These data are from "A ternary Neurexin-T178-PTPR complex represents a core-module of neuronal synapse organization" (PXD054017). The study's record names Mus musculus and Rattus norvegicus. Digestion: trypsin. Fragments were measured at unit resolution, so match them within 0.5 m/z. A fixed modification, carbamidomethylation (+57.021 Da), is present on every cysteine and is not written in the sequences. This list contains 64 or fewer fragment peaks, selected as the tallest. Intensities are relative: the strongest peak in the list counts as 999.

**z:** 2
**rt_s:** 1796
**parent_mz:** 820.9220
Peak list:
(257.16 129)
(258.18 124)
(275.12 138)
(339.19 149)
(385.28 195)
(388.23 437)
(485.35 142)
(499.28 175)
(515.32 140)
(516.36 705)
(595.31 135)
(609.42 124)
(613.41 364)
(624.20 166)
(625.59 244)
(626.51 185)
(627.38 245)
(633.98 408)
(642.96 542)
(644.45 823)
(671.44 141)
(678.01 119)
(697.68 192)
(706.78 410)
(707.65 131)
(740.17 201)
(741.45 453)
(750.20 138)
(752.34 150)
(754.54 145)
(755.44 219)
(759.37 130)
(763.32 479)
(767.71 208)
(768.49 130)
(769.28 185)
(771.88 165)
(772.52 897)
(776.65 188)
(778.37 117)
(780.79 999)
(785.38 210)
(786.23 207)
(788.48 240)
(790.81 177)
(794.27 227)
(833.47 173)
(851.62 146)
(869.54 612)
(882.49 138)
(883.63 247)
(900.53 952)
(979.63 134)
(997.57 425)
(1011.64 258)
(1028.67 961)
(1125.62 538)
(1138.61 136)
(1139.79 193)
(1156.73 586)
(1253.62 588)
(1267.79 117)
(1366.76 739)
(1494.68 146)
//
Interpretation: [Formyl]-SLQQQQQQQQLQK
Assignment confidence: probable
Formula: C67H113N23O25; Calculated mass: 1639.8278 Da; Share of listed intensity explained: 61%; Cleavages seen: 12 of 12; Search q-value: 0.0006; Precursor neutral mass: 1639.829 Da
Matched peaks:
y2-H2O 257.16
y2 275.12
b3-H2O 339.19
y3 388.23
b4 485.35
y4 516.36
b5-H2O 595.31
b5 613.41
y10^2+ 642.96
y5 644.45
y11^2+ 706.78
b6 741.45
y6-NH3 755.44
y12^2+ 763.32
y6 772.52
b7 869.54
y7 900.53
b8-H2O 979.63
b8 997.57
y8-NH3 1011.64
y8 1028.67
b9 1125.62
y9 1156.73
b10 1253.62
b11 1366.76
b12 1494.68